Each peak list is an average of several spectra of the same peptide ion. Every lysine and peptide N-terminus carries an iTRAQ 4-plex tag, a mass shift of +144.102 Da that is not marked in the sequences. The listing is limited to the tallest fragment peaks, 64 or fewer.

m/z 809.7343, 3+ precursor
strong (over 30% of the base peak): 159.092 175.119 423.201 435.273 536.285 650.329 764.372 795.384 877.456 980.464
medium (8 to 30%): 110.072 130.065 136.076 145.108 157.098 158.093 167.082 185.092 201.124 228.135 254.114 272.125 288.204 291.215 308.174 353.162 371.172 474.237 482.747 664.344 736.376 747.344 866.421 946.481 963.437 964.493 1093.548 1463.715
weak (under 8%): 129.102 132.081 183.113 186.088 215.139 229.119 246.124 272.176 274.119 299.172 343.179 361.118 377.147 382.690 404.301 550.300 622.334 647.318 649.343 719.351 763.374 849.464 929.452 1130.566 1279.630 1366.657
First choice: YDLNNISPSWLNAMNDFLR
Estimated confidence: 99%
Modifications: only the fixed ones
Elemental formula: C106[13C]3H163N28[15N]O32S
Calculated mass: 2426.1811 Da
Marked peaks:
- imm. Y, 136.076
- intact tag, 145.108
- int(SP-28), 157.098
- y1-17, 158.093
- imm. W, 159.092
- int(SP-18), 167.082
- y1, 175.119
- int(IS-18), 183.113
- int(SP), 185.092
- int(NA), 186.088
- int(IS), 201.124
- int(LN), 228.135
- int(DL), 229.119
- int(SW-28), 246.124
- int(SPS-18), 254.114
- int(SPS), 272.125
- int(SW), 274.119
- y2, 288.204
- int(LNA), 299.172
- b1, 308.174
- int(PSW-18), 353.162
- int(MND), 361.118
- int(PSW), 371.172
- int(NDF), 377.147
- b2, 423.201
- y3, 435.273
- b3, 536.285
- y4, 550.300
- a4, 622.334
- y5-17, 647.318
- b4, 650.329
- y5, 664.344
- a5, 736.376
- b5-17, 747.344
- b5, 764.372
- y6, 795.384
- a6, 849.464
- y7, 866.421
- b6, 877.456
- y8-17, 963.437
- b7, 964.493
- y8, 980.464
- y9, 1093.548
- b9-18, 1130.566
- y10, 1279.630
- y11, 1366.657
- y12, 1463.715

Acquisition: Organism of origin: Plasmodium falciparum. Peptide fragmentation: HCD.